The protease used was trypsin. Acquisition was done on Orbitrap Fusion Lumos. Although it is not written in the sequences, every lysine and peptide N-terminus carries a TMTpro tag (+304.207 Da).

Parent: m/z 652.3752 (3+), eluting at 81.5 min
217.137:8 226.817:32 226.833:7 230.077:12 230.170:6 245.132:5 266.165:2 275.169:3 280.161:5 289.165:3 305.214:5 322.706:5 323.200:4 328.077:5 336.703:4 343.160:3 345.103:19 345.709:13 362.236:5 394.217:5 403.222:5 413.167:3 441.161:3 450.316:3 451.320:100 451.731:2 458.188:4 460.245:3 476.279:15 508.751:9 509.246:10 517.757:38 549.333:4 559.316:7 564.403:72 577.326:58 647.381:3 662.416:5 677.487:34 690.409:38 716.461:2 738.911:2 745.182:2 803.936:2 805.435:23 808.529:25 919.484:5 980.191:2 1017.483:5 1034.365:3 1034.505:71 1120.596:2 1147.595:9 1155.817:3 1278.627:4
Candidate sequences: {"GNTLDNDIMLIK": "99%"}
Molecular formula: C73[13C]14H149N17[15N]4O26S
Theoretical neutral mass: 1954.1054 Da
Matched intensity: 74%
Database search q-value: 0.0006
Species: Sus scrofa
Marked peaks:
217.137 8 int. IM-CO
226.817 32 none
226.833 7 none
230.077 12 int. DN
230.170 6 none
245.132 5 int. IM
266.165 2 none
275.169 3 none
280.161 5 none
289.165 3 none
305.214 5 cleaved tag
322.706 5 none
323.200 4 none
328.077 5 none
336.703 4 none
343.160 3 int. LDN
345.103 19 int. DND
345.709 13 none
362.236 5 b1+
394.217 5 none
403.222 5 none
413.167 3 none
441.161 3 none
450.316 3 none
451.320 100 y1+
451.731 2 none
458.188 4 int. LDND
460.245 3 none
476.279 15 b2+
508.751 9 none
509.246 10 none
517.757 38 none
549.333 4 a3+
559.316 7 b3-H2O+
564.403 72 y2+
577.326 58 b3+
647.381 3 none
662.416 5 a4+
677.487 34 y3+
690.409 38 b4+
716.461 2 none
738.911 2 none
745.182 2 none
803.936 2 none
805.435 23 b5+
808.529 25 y4+
919.484 5 b6+
980.191 2 none
1017.483 5 b7-NH3+
1034.365 3 none
1034.505 71 b7+
1120.596 2 none
1147.595 9 b8+
1155.817 3 none
1278.627 4 b9+